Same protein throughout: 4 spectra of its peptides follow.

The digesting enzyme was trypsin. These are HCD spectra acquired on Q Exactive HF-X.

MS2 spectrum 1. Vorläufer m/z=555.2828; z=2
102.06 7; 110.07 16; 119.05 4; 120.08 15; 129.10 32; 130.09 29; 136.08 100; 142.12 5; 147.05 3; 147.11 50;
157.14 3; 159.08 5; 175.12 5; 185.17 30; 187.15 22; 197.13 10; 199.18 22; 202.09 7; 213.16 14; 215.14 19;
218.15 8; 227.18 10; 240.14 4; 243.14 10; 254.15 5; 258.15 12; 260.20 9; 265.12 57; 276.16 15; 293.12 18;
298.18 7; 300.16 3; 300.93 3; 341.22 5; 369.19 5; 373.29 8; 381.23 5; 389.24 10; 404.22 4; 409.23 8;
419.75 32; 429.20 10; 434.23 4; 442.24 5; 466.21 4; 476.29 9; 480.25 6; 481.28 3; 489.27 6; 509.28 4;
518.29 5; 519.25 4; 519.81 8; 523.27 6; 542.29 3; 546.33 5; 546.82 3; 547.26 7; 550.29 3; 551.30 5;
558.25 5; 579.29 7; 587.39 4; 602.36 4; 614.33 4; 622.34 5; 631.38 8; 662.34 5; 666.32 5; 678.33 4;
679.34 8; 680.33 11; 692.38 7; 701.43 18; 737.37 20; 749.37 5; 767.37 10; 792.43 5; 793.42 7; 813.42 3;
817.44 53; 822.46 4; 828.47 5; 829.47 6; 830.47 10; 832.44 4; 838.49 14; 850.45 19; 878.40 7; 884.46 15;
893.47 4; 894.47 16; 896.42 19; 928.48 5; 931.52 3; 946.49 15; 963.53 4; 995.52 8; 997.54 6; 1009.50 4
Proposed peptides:
1. YEGELEIEK - fairly high
Labelled peaks: 102.06 is immonium E; 129.10 is y1-18; 130.09 is y1-17; 136.08 is immonium Y; 147.11 is y1; 258.15 is y2-18; 265.12 is a2; 276.16 is y2; 293.12 is b2; 300.16 is int. GEL; 389.24 is y3; 409.23 is y7^2+; 429.20 is int. EGEL; 518.29 is y4; 631.38 is y5; 817.44 is y7; 928.48 is y8-18; 946.49 is y8
Likely also present: ASLHNVDLIK (2+), giving 159.08 is b2; 260.20 is y2; 373.29 is y3; 523.27 is b5; 587.39 is y5; 622.34 is b6; 701.43 is y6; 737.37 is b7; 838.49 is y7; 850.45 is b8

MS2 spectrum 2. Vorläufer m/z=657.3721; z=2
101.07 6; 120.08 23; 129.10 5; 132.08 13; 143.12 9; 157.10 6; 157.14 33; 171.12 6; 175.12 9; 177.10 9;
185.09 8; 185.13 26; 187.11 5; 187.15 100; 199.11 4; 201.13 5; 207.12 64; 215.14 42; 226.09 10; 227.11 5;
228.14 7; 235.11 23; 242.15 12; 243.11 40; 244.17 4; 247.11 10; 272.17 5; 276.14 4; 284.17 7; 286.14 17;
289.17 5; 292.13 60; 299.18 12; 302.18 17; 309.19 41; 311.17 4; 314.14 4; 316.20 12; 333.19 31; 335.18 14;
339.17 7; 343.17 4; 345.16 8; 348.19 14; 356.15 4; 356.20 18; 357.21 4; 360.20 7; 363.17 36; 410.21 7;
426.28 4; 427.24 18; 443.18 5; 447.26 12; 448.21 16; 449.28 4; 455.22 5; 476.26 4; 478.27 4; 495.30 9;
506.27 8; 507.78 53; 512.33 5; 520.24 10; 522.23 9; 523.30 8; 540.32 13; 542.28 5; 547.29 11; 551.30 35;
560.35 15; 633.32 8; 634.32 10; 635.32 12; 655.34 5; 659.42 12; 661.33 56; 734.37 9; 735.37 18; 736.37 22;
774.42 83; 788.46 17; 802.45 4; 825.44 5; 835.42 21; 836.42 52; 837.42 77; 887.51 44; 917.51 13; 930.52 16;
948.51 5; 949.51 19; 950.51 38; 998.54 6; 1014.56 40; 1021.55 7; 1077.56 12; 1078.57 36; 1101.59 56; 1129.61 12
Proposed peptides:
1. ALNQLINVDGTR - high
Labelled peaks: 101.07 is immonium Q; 157.14 is a2; 175.12 is y1; 185.13 is b2; 299.18 is b3; 333.19 is y3; 356.20 is int. LNQ; 410.21 is b4-17; 427.24 is b4; 512.33 is a5; 523.30 is b5-17; 540.32 is b5; 547.29 is y5; 661.33 is y6; 774.42 is y7; 887.51 is y8; 998.54 is y9-17; 1021.55 is b10-17; 1129.61 is y10
Likely also present: TISPEEVIVSGGK (2+), giving 215.14 is b2; 302.18 is b3; 348.19 is y4; 447.26 is y5; 560.35 is y6; 659.42 is y7; 788.46 is y8; 917.51 is y9; 1014.56 is y10; 1101.59 is y11

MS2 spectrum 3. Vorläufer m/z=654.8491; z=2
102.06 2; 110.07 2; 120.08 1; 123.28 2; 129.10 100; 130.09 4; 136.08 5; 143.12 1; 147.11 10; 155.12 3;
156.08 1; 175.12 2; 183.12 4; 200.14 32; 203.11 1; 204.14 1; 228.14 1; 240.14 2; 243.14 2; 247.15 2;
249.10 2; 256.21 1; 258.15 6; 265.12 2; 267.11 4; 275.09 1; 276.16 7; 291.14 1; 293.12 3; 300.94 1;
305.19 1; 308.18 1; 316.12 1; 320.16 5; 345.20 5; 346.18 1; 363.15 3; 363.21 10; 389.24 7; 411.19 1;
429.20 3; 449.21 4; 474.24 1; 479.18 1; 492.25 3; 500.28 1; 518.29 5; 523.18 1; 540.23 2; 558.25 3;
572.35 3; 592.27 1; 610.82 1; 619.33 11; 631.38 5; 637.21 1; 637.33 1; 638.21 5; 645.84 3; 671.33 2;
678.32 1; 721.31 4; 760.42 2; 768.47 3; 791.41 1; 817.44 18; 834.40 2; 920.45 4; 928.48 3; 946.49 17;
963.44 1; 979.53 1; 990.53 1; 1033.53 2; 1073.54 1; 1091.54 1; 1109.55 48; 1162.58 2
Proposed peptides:
1. AKYEGELEIEK - high
Labelled peaks: 102.06 is immonium E; 129.10 is y1-18; 130.09 is y1-17; 136.08 is immonium Y; 147.11 is y1; 183.12 is b2-17; 200.14 is b2; 243.14 is int. EL; 258.15 is y2-18; 265.12 is int. YE-28; 276.16 is y2; 293.12 is int. YE; 316.12 is int. EGE; 345.20 is b3-18; 346.18 is b3-17; 363.21 is b3; 389.24 is y3; 429.20 is int. EGEL; 474.24 is b4-18; 479.18 is int. YEGE; 492.25 is b4; 500.28 is y4-18; 518.29 is y4; 610.82 is y10-17^2+; 619.33 is y10^2+; 631.38 is y5; 645.84 is p-18^2+; 678.32 is b6; 760.42 is y6; 791.41 is b7; 817.44 is y7; 920.45 is b8; 928.48 is y8-18; 946.49 is y8; 1033.53 is b9; 1091.54 is y9-18; 1109.55 is y9; 1162.58 is b10

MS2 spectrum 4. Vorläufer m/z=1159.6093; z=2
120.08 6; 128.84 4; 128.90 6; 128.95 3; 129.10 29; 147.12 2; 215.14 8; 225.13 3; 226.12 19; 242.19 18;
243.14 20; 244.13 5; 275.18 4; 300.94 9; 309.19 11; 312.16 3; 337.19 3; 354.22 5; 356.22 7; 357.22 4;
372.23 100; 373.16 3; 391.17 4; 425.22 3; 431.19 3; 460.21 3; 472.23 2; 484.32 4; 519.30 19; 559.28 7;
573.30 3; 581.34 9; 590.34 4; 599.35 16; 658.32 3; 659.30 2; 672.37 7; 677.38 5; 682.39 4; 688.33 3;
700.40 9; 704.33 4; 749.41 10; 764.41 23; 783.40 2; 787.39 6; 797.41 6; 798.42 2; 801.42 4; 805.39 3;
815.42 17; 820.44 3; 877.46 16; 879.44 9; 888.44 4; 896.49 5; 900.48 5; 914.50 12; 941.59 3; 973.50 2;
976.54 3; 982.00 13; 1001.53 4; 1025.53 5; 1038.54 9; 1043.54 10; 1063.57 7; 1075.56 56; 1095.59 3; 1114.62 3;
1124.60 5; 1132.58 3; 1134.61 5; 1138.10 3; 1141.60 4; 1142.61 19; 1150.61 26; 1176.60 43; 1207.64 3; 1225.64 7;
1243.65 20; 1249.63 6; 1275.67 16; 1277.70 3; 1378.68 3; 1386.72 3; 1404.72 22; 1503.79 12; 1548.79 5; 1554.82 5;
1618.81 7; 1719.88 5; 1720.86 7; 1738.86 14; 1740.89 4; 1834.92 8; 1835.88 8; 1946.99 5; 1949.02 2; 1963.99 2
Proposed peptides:
1. EILKDTDVEVTPVDSSAFPQK - high
Labelled peaks: 120.08 is immonium F; 129.10 is y1-18; 147.12 is y1; 215.14 is a2; 225.13 is b2-18; 226.12 is int. PQ; 242.19 is int. LK; 243.14 is b2; 244.13 is int. KD; 275.18 is y2; 312.16 is int. PVD; 354.22 is y3-18; 356.22 is b3; 357.22 is int. LKD; 372.23 is y3; 460.21 is int. KDTD; 484.32 is b4; 519.30 is y4; 581.34 is b5-18; 590.34 is y5; 599.35 is b5; 677.38 is y6; 682.39 is b6-18; 700.40 is b6; 764.41 is y7; 797.41 is b7-18; 815.42 is b7; 879.44 is y8; 896.49 is b8-18; 914.50 is b8; 982.00 is y18^2+; 1025.53 is b9-18; 1038.54 is y19^2+; 1043.54 is b9; 1075.56 is y10; 1114.62 is a10; 1124.60 is b10-18; 1142.61 is b10; 1150.61 is p-18^2+; 1176.60 is y11; 1225.64 is b11-18; 1243.65 is b11; 1275.67 is y12; 1386.72 is y13-18; 1404.72 is y13; 1503.79 is y14; 1554.82 is b14; 1618.81 is y15; 1719.88 is y16; 1946.99 is b18

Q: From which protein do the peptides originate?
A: dTDP-4-dehydrorhamnose reductase (rfbD, A0A2R7ZYF1, Carnobacterium divergens).

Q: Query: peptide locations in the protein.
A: ALNQLINVDGTR (73-84), AKYEGELEIEK (129-139), YEGELEIEK (131-139), EILKDTDVEVTPVDSSAFPQK (223-243).

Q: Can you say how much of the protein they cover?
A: That is 44 of 280 residues, so 16%.